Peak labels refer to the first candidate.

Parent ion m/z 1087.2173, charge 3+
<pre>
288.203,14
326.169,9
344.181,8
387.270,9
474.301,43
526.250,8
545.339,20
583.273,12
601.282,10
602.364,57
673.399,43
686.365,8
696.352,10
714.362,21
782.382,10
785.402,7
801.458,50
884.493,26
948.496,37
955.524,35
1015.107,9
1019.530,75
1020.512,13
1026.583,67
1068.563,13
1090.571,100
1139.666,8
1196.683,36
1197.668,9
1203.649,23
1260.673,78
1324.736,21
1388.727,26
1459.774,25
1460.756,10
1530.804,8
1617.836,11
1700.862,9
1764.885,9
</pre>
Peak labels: 288.203: y2, 387.270: y3, 474.301: y4, 545.339: y5, 602.364: y6, 673.399: y7, 801.458: y8, 948.496: y9, 1019.530: y10, 1090.571: y11, 1203.649: y12, 1260.673: y13, 1388.727: y14, 1459.774: y15, 1530.804: y16, 1617.836: y17, 344.181: b3, 601.282: b6, 714.362: b7, 785.402: b8, 884.493: y9-CH4SO, 1324.736: y14-CH4SO, 326.169: b3-H2O, 526.250: b5-H2O, 583.273: b6-H2O, 696.352: b7-H2O, 1068.563: b11-H2O
Leading candidate: TLEAEGIATSLYM(+15.99)VFSAAQGIAAM(+15.99)QAGASVIR - high
Modifications: oxidation on M13 and oxidation on M24 | Formula: C141H231N37O47S2 | Calculated monoisotopic mass: 3258.6265 Da | Precursor mass error: +1.1 ppm | Bond coverage: 20 of 31 | Species: Chlamydomonas reinhardtii | Precursor neutral mass: 3258.630 Da

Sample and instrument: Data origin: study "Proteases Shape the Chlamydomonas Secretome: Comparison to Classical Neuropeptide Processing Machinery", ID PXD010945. Biological source: Chlamydomonas reinhardtii. Sample details: material: soluble secretome of mating gametes; extract: SDS-PAGE gel slice, tryptic digest. Cleaved with trypsin. Mass spectrometer: Orbitrap Fusion.